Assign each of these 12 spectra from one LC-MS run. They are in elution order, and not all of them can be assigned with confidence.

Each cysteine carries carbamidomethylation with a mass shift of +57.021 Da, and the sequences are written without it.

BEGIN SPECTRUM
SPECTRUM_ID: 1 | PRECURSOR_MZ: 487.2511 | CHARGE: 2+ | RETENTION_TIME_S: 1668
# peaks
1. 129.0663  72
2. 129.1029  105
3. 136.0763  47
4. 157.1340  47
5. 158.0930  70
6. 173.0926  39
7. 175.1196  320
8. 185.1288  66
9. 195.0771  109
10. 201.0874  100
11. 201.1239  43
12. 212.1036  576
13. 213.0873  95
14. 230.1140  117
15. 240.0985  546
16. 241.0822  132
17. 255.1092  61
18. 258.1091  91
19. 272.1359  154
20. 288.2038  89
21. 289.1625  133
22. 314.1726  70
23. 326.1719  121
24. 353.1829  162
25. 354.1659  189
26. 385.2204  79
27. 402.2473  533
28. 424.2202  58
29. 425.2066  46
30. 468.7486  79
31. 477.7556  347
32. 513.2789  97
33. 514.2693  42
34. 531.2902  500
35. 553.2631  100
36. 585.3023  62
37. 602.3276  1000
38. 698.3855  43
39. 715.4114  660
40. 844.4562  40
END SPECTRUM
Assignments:
157.1340	int IA-CO
158.0930	y1-NH3
173.0926	int AE-CO
175.1196	y1
185.1288	int IA
201.0874	int AE
241.0822	b2-H2O
272.1359	y2-NH3
289.1625	y2
314.1726	int EIA
354.1659	b3-H2O
385.2204	y3-NH3
402.2473	y3
425.2066	b4-H2O
513.2789	y4-H2O
531.2902	y4
585.3023	y5-NH3
602.3276	y5
698.3855	y6-NH3
715.4114	y6
844.4562	y7
Likeliest peptide: [Acetyl]-SEIAELNR
Certainty: confident
Chemical formula: C40H68N12O16; Calculated mass: 972.4876 Da; Matched intensity: 60%; Backbone bonds with an ion: 7 of 7

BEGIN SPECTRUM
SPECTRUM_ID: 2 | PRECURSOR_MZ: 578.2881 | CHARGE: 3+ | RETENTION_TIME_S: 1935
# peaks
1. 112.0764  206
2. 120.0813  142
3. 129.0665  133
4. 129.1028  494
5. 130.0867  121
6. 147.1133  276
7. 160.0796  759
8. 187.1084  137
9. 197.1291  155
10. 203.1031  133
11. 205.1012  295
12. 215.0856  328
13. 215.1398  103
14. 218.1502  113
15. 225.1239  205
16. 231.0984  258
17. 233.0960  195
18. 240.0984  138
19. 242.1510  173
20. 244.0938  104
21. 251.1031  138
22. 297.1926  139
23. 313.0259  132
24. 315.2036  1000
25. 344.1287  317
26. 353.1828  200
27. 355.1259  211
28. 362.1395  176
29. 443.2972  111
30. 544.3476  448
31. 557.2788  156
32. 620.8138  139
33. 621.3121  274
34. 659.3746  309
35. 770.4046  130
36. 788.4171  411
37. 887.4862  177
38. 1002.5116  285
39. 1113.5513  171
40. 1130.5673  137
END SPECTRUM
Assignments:
129.1028	y1-H2O
130.0867	y1-NH3
147.1133	y1
203.1031	int TE-CO
205.1012	a2
215.0856	b2-H2O
218.1502	y2
231.0984	int TE
233.0960	b2
242.1510	int LQ
244.0938	int QD
297.1926	y3-H2O
315.2036	y3
344.1287	b3-H2O
362.1395	b3
443.2972	y4
544.3476	y5
557.2788	y10-NH3 2+
620.8138	y11-H2O 2+
621.3121	y11-NH3 2+
659.3746	y6
770.4046	y7-H2O
788.4171	y7
887.4862	y8
1002.5116	y9
1113.5513	y10-NH3
1130.5673	y10
Likeliest peptide: MTELQQDVEDTKPAK
Certainty: confident
Chemical formula: C72H121N19O28S; Calculated mass: 1731.8349 Da; Matched intensity: 72%; Backbone bonds with an ion: 12 of 14

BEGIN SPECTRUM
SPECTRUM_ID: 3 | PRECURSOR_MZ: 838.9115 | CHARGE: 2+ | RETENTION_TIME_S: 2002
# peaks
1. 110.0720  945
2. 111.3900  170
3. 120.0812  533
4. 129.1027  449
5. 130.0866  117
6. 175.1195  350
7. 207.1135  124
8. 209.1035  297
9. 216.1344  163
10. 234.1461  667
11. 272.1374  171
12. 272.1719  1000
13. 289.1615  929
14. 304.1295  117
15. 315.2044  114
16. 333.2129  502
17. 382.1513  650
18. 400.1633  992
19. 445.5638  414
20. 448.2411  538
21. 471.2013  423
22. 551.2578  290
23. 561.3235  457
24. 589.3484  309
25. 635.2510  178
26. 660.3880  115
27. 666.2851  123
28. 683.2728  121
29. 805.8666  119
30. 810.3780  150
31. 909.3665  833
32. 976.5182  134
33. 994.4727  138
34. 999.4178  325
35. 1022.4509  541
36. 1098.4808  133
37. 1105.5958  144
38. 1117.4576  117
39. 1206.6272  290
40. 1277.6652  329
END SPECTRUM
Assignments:
110.0720	imm. H
120.0812	imm. F
129.1027	y1-H2O
130.0866	y1-NH3
209.1035	int HA
216.1344	y2-H2O
234.1461	y2
315.2044	y3-H2O
333.2129	y3
382.1513	b3-H2O
400.1633	b3
448.2411	y4
471.2013	b4
561.3235	y5
660.3880	y6
683.2728	b6-H2O
999.4178	b9-H2O
1098.4808	b10-H2O
1206.6272	y11
1277.6652	y12
Likeliest peptide: DFHATESQTVLN[Deamidated]VSK
Certainty: confident
Chemical formula: C72H113N19O27; Calculated mass: 1675.8053 Da; Matched intensity: 56%; Backbone bonds with an ion: 7 of 14

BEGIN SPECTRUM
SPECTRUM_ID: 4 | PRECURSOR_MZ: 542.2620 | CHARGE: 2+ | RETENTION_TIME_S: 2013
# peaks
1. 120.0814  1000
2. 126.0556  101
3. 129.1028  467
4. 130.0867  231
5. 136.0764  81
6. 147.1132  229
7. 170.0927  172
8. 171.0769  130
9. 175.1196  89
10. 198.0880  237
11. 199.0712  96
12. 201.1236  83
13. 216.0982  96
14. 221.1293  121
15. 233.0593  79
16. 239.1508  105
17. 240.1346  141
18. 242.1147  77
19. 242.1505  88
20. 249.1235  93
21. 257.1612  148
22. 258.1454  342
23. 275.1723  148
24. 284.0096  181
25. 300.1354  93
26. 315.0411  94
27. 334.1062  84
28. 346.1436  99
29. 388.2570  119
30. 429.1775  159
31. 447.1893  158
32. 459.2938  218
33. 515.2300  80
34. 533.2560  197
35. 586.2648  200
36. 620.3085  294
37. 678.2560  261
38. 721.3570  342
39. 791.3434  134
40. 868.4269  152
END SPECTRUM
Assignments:
120.0814	imm. F
129.1028	y1-H2O
130.0867	y1-NH3
147.1132	y1
198.0880	b2-H2O
199.0712	b2-NH3
216.0982	b2
221.1293	int FT-CO
249.1235	int FT
258.1454	y2-H2O
346.1436	b3-NH3
447.1893	b4-NH3
533.2560	precursor-H2O 2+
620.3085	y5
678.2560	b6-NH3
721.3570	y6
791.3434	b7-NH3
868.4269	y7
Likeliest peptide: QSFTCALQ[Deamidated]K
Certainty: confident
Chemical formula: C46H74N12O16S; Calculated mass: 1082.5066 Da; Matched intensity: 63%; Backbone bonds with an ion: 4 of 8

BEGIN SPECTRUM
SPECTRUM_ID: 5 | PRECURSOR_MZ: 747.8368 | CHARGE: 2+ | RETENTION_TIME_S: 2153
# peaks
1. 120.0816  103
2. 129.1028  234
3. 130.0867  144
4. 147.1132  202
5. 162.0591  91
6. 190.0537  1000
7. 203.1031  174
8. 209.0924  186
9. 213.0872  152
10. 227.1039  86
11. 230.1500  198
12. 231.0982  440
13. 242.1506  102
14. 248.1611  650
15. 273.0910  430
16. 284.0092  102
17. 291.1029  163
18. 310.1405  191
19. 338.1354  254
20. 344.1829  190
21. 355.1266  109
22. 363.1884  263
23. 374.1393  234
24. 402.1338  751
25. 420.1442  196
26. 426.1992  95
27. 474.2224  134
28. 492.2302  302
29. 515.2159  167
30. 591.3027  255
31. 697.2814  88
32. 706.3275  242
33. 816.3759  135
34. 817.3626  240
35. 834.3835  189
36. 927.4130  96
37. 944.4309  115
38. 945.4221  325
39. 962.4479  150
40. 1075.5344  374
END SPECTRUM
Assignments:
129.1028	y1-H2O
130.0867	y1-NH3
147.1132	y1
162.0591	a1
190.0537	b1
203.1031	int TE-CO
213.0872	int TE-H2O
227.1039	b2-CH4SO
230.1500	y2-H2O
231.0982	int TE
242.1506	int LQ
248.1611	y2
273.0910	b2-H2O
291.1029	b2
344.1829	int TEL
363.1884	y3
402.1338	b3-H2O
420.1442	b3
474.2224	y4-H2O
492.2302	y4
515.2159	b4-H2O
591.3027	y5
706.3275	y6
816.3759	y7-H2O
817.3626	y7-NH3
834.3835	y7
944.4309	y8-H2O
945.4221	y8-NH3
962.4479	y8
1075.5344	y9
Likeliest peptide: [Acetyl]-M[Oxidation]TELQQDVEDTK
Certainty: confident
Chemical formula: C60H99N15O27S; Calculated mass: 1493.6556 Da; Matched intensity: 85%; Backbone bonds with an ion: 11 of 11

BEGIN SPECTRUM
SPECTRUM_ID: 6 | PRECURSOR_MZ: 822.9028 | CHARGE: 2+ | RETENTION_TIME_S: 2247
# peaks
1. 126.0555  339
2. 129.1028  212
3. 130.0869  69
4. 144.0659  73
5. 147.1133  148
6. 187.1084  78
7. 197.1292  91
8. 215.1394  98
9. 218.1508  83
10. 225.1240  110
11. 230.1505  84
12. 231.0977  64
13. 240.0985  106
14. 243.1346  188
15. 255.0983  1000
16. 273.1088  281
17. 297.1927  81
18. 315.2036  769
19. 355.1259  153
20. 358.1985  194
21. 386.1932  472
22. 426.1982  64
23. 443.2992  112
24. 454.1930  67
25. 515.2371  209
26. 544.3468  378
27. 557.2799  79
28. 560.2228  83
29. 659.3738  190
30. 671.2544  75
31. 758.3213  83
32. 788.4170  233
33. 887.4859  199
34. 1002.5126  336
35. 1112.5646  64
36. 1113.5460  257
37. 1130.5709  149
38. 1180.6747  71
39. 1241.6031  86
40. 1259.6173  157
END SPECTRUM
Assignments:
129.1028	y1-H2O
130.0869	y1-NH3
147.1133	y1
215.1394	int EL-CO
218.1508	y2
225.1240	int EL-H2O
230.1505	int TK
243.1346	int EL
297.1927	y3-H2O
315.2036	y3
443.2992	y4
544.3468	y5
557.2799	y10-NH3 2+
659.3738	y6
788.4170	y7
887.4859	y8
1002.5126	y9
1112.5646	y10-H2O
1113.5460	y10-NH3
1130.5709	y10
1241.6031	y11-NH3
Likeliest peptide: [Carbamyl]-TELQQDVEDTKPAK
Certainty: fairly confident
Chemical formula: C68H113N19O28; Calculated mass: 1643.8002 Da; Matched intensity: 52%; Backbone bonds with an ion: 10 of 13

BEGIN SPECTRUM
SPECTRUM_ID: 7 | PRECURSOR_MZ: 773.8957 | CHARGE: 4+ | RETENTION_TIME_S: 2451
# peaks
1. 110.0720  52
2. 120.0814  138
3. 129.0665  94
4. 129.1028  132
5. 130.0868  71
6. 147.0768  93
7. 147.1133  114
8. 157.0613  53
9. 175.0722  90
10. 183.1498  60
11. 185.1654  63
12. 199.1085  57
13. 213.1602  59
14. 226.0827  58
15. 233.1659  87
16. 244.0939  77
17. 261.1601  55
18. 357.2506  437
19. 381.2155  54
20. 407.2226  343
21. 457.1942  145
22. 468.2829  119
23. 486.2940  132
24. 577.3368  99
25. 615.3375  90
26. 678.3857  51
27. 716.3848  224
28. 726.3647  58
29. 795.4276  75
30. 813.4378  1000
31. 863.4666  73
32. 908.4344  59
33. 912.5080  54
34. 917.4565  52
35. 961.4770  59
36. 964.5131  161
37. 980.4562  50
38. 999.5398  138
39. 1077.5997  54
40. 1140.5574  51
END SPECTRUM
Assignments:
110.0720	imm. H
120.0814	imm. F
129.1028	y1-H2O
130.0868	y1-NH3
147.0768	a2
147.1133	y1
157.0613	b2-H2O
175.0722	b2
199.1085	int PT
233.1659	int LF-CO
244.0939	b3-H2O
261.1601	int LF
357.2506	y3
407.2226	y7 2+
457.1942	int PTEE
468.2829	y4-H2O
486.2940	y4
615.3375	y5
678.3857	y12-NH3 2+
716.3848	y6
795.4276	y7-H2O
813.4378	y7
908.4344	b16-H2O 2+
912.5080	y8
999.5398	y9
Likeliest peptide: SSSSSQYKANMHFHKLFLSVPTEEPLK
Certainty: fairly confident
Chemical formula: C139H214N36O42S; Calculated mass: 3091.5437 Da; Matched intensity: 79%; Backbone bonds with an ion: 9 of 26

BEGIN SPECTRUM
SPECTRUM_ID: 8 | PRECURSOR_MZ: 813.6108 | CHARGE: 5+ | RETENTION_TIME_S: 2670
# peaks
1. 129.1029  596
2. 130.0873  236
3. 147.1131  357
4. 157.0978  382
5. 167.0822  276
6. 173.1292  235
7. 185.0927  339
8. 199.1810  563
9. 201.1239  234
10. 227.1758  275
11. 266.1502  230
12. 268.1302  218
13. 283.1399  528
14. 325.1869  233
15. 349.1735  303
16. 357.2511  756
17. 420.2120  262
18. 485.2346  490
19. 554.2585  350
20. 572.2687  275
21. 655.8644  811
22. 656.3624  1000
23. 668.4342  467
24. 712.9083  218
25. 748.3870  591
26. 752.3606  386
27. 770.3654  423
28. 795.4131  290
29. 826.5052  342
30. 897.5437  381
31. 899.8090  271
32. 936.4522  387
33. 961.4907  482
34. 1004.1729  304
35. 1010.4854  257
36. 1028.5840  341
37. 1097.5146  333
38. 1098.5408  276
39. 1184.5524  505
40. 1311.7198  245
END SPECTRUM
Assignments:
129.1029	y1-H2O
130.0873	y1-NH3
147.1131	y1
157.0978	a2
167.0822	b2-H2O
173.1292	int IS-CO
185.0927	b2
199.1810	int II-CO
201.1239	int IS
227.1758	int II
268.1302	b3-H2O
349.1735	y3
420.2120	y4
485.2346	b5
554.2585	b6-H2O
572.2687	b6
748.3870	y8
752.3606	b8-H2O
770.3654	b8
936.4522	b10-H2O
1004.1729	y28 3+
1010.4854	y10
1097.5146	y11
1184.5524	y12
Likeliest peptide: SPTAQSPTPSVEADSPDQKKIISLWSKSSFDGASLASDK as its M+1 isotope
Certainty: fairly confident
Chemical formula: C176H280N46O64; Calculated mass: 4062.0069 Da; Matched intensity: 56%; Backbone bonds with an ion: 12 of 38

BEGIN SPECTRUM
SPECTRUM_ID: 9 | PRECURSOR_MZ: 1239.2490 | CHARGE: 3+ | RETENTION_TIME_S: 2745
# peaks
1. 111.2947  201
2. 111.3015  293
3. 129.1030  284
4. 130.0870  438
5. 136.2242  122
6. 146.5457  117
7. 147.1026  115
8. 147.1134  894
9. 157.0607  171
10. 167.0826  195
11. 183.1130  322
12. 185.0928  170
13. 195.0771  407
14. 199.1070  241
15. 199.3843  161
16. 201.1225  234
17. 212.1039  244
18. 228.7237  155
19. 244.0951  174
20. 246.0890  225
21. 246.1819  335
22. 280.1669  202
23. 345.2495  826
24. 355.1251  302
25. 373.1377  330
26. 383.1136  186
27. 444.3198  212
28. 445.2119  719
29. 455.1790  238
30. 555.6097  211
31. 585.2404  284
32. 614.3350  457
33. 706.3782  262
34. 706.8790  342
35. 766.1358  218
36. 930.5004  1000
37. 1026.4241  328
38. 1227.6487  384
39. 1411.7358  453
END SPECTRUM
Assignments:
129.1030	y1-H2O
130.0870	y1-NH3
147.1134	y1
167.0826	int PS-H2O
183.1130	int SL-H2O
185.0928	int PS
199.1070	int PT
201.1225	int SL
212.1039	int NP
244.0951	int NE
246.1819	y2
345.2495	y3
355.1251	int QED-H2O
373.1377	int QED
444.3198	y4
585.2404	b5-NH3
614.3350	y11 2+
706.3782	y13 2+
706.8790	y13 2+ M+1
930.5004	y8
1411.7358	y13
Likeliest peptide: QVMNEGDSSLATDLQEDVEENPSPTVEENNVVVK
Certainty: tentative

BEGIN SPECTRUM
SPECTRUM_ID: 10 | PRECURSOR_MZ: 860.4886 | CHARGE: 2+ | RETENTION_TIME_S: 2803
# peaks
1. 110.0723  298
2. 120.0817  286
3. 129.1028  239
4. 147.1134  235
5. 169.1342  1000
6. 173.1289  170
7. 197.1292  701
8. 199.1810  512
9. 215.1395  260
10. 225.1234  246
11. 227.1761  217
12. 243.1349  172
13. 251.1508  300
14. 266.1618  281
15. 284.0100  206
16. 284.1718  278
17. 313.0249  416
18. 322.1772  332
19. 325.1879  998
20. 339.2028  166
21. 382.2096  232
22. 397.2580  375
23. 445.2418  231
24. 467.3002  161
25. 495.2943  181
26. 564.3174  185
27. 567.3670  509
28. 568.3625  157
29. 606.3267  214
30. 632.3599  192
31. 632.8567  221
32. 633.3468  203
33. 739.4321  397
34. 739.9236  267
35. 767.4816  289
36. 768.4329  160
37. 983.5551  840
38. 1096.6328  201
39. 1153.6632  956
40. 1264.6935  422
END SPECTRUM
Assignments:
110.0723	imm. H
129.1028	y1-H2O
147.1134	y1
169.1342	int PV-CO
197.1292	int PV
199.1810	int IL-CO
215.1395	a2
225.1234	b2-H2O
227.1761	int IL
243.1349	b2
251.1508	int LH
266.1618	y2-H2O
284.1718	y2
322.1772	b3-H2O
325.1879	int PVQ
382.2096	int PVQG
397.2580	y3
495.2943	int PVQGL
567.3670	y5
606.3267	b6-H2O
632.3599	y12-H2O 2+
632.8567	y12-NH3 2+
739.4321	y14 2+
767.4816	y7
983.5551	y9
1096.6328	y10
1153.6632	y11
1264.6935	y12-NH3
Likeliest peptide: [Acetyl]-SLPVQGLSETVGILHK
Certainty: confident
Chemical formula: C77H130N20O24; Calculated mass: 1718.9567 Da; Matched intensity: 81%; Backbone bonds with an ion: 9 of 15

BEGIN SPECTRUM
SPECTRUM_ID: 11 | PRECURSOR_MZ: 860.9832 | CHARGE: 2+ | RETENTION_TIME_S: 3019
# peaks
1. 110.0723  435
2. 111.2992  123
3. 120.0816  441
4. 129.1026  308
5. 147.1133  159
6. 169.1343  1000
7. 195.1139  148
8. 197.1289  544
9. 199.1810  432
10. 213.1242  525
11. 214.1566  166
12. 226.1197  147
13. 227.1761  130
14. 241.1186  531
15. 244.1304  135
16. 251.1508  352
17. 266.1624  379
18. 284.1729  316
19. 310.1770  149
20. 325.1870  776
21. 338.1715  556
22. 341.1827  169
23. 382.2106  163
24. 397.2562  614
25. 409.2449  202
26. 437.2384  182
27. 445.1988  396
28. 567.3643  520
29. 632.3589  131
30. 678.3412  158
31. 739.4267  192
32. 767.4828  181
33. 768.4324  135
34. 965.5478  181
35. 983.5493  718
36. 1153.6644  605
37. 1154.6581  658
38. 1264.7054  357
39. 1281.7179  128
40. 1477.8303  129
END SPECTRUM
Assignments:
110.0723	imm. H
129.1026	y1-H2O
147.1133	y1
226.1197	b2-H2O
244.1304	b2
266.1624	y2-H2O
284.1729	y2
325.1870	int PVQ
341.1827	b3
382.2106	int PVQG
397.2562	y3
567.3643	y5
632.3589	y12-H2O 2+
739.4267	y14 2+
767.4828	y7
965.5478	y9-H2O
983.5493	y9
1153.6644	y11
1154.6581	y11 M+1
1264.7054	y12-NH3
1281.7179	y12
1477.8303	y14
Likeliest peptide: [Carbamyl]-SLPVQGLSETVGILHK
Certainty: confident
Chemical formula: C76H129N21O24; Calculated mass: 1719.9519 Da; Matched intensity: 55%; Backbone bonds with an ion: 10 of 15

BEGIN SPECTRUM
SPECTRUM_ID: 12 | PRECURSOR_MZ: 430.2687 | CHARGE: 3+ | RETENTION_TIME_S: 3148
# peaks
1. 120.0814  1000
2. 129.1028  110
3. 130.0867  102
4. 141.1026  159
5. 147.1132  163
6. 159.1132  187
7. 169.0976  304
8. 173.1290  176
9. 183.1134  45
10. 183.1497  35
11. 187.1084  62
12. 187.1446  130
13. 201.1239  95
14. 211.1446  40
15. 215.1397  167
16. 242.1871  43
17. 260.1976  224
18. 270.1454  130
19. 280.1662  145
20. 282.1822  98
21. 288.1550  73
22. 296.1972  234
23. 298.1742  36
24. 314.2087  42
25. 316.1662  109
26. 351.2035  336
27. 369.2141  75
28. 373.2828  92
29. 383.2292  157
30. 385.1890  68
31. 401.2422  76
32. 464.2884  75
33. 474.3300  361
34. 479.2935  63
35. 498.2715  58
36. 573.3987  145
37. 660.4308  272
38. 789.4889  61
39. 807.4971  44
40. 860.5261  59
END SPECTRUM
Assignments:
120.0814	imm. F
129.1028	y1-H2O
130.0867	y1-NH3
141.1026	int PA-CO
147.1132	y1
159.1132	int SV-CO
169.0976	int PA
173.1290	a2
183.1134	b2-H2O
183.1497	int IP-CO
187.1084	int SV
187.1446	y3 2+
201.1239	b2
211.1446	int IP
215.1397	int TL
242.1871	y2-H2O
260.1976	y2
270.1454	int SVT-H2O
280.1662	int SIP-H2O
282.1822	int IPA
288.1550	int SVT
296.1972	b3-H2O
298.1742	int SIP
314.2087	b3
316.1662	int PAF
369.2141	int SIPA
373.2828	y3
401.2422	int SVTL
464.2884	b5-H2O
474.3300	y4
479.2935	y9-H2O 2+
573.3987	y5
660.4308	y6
789.4889	y7-H2O
807.4971	y7
860.5261	y8-H2O
Likeliest peptide: ISIPAFSVTLIK
Certainty: confident
Chemical formula: C62H105N13O16; Calculated mass: 1287.7802 Da; Matched intensity: 89%; Backbone bonds with an ion: 9 of 11

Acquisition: Sample origin: Homo sapiens. The protease here was trypsin. Precursor fragmentation: HCD.